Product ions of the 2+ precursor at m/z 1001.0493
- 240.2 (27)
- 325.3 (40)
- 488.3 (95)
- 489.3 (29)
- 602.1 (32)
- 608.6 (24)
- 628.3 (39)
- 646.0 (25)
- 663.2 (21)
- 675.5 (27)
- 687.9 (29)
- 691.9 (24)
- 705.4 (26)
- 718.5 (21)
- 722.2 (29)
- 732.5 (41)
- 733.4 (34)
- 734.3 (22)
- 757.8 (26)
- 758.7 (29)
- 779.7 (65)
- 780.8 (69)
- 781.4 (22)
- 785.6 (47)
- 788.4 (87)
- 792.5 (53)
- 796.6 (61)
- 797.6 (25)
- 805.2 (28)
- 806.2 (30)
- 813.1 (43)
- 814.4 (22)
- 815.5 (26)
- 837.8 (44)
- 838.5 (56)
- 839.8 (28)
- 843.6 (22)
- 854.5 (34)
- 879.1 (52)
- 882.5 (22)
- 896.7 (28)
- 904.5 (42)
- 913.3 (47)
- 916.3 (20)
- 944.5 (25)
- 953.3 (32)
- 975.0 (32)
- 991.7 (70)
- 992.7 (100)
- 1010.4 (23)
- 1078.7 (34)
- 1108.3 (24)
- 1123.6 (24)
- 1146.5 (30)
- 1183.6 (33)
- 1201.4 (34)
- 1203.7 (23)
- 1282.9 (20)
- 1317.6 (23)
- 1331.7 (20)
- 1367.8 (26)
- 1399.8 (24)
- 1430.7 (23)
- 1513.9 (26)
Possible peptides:
* SLIEKPPILSSSFNPITGT (confident)
Chemical formula: C91H149N21O29; Mass error: +0.5 ppm; Protein: Mediator of RNA polymerase II transcription subunit 19 (MED19, A0JLT2); Protein's organism: Homo sapiens
Assigned peaks:
- 240.2 (27) (unassigned)
- 325.3 (40) (unassigned)
- 488.3 (95) (y5+)
- 489.3 (29) (y5+ isotope)
- 602.1 (32) (y6+)
- 608.6 (24) (unassigned)
- 628.3 (39) (unassigned)
- 646.0 (25) (unassigned)
- 663.2 (21) (unassigned)
- 675.5 (27) (unassigned)
- 687.9 (29) (unassigned)
- 691.9 (24) (unassigned)
- 705.4 (26) (unassigned)
- 718.5 (21) (unassigned)
- 722.2 (29) (unassigned)
- 732.5 (41) (unassigned)
- 733.4 (34) (unassigned)
- 734.3 (22) (unassigned)
- 757.8 (26) (unassigned)
- 758.7 (29) (unassigned)
- 779.7 (65) (unassigned)
- 780.8 (69) (unassigned)
- 781.4 (22) (unassigned)
- 785.6 (47) (unassigned)
- 788.4 (87) (unassigned)
- 792.5 (53) (unassigned)
- 796.6 (61) (unassigned)
- 797.6 (25) (unassigned)
- 805.2 (28) (unassigned)
- 806.2 (30) (b15++)
- 813.1 (43) (unassigned)
- 814.4 (22) (unassigned)
- 815.5 (26) (unassigned)
- 837.8 (44) (unassigned)
- 838.5 (56) (unassigned)
- 839.8 (28) (unassigned)
- 843.6 (22) (unassigned)
- 854.5 (34) (unassigned)
- 879.1 (52) (unassigned)
- 882.5 (22) (unassigned)
- 896.7 (28) (unassigned)
- 904.5 (42) (unassigned)
- 913.3 (47) (b17++)
- 916.3 (20) (unassigned)
- 944.5 (25) (unassigned)
- 953.3 (32) (unassigned)
- 975.0 (32) (unassigned)
- 991.7 (70) (b9+)
- 992.7 (100) (unassigned)
- 1010.4 (23) (y10+)
- 1078.7 (34) (b10+)
- 1108.3 (24) (unassigned)
- 1123.6 (24) (y11+)
- 1146.5 (30) (unassigned)
- 1183.6 (33) (unassigned)
- 1201.4 (34) (unassigned)
- 1203.7 (23) (unassigned)
- 1282.9 (20) (unassigned)
- 1317.6 (23) (unassigned)
- 1331.7 (20) (unassigned)
- 1367.8 (26) (unassigned)
- 1399.8 (24) (b13+)
- 1430.7 (23) (y14+)
- 1513.9 (26) (b14+)

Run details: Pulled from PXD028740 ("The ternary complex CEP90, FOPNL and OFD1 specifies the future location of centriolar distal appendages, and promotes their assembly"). The sample analysed here came from Homo sapiens. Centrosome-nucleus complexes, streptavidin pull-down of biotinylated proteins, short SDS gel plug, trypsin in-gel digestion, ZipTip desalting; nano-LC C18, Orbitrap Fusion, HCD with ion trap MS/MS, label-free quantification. Recorded for this sample: strain: HEK293 Flp-In T-REx; material: centrosome-nucleus complexes; extract: streptavidin pull-down (BioID). Digestion was done with trypsin. Which instrument and fragmentation? Orbitrap Fusion and CID. Fragment masses are of low resolution, good to about 0.5 m/z.